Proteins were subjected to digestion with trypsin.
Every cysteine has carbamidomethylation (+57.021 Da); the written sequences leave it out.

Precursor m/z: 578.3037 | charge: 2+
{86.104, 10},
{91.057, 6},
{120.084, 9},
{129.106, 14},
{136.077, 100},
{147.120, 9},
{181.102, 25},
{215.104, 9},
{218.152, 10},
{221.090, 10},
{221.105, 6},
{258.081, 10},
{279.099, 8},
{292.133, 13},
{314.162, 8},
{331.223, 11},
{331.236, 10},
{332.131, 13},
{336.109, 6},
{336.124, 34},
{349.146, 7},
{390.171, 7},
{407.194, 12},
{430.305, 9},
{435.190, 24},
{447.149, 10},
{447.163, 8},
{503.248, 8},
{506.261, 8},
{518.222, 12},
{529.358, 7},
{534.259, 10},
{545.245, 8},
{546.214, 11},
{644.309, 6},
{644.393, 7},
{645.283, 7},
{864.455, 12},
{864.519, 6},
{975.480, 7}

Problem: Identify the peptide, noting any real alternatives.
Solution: YQGYDVVIAK
Probability correct: 99%

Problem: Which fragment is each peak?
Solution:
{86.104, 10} ?,
{91.057, 6} ?,
{120.084, 9} ?,
{129.106, 14} ?,
{136.077, 100} imm Y,
{147.120, 9} ?,
{181.102, 25} ?,
{215.104, 9} ?,
{218.152, 10} y2+,
{221.090, 10} ?,
{221.105, 6} ?,
{258.081, 10} ?,
{279.099, 8} ?,
{292.133, 13} b2+,
{314.162, 8} ?,
{331.223, 11} ?,
{331.236, 10} y3+,
{332.131, 13} b3-NH3+,
{336.109, 6} ?,
{336.124, 34} int(GYD),
{349.146, 7} b3+,
{390.171, 7} ?,
{407.194, 12} ?,
{430.305, 9} y4+,
{435.190, 24} int(GYDV),
{447.149, 10} ?,
{447.163, 8} ?,
{503.248, 8} ?,
{506.261, 8} ?,
{518.222, 12} ?,
{529.358, 7} ?,
{534.259, 10} ?,
{545.245, 8} ?,
{546.214, 11} ?,
{644.309, 6} ?,
{644.393, 7} y6+,
{645.283, 7} ?,
{864.455, 12} ?,
{864.519, 6} ?,
{975.480, 7} ?

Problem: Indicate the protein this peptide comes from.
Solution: Transporter substrate-binding domain-containing protein (F7218_05545, A0A0K9MTS5, Helicobacter pylori), residues 64 to 73 (shared; other genes: 27).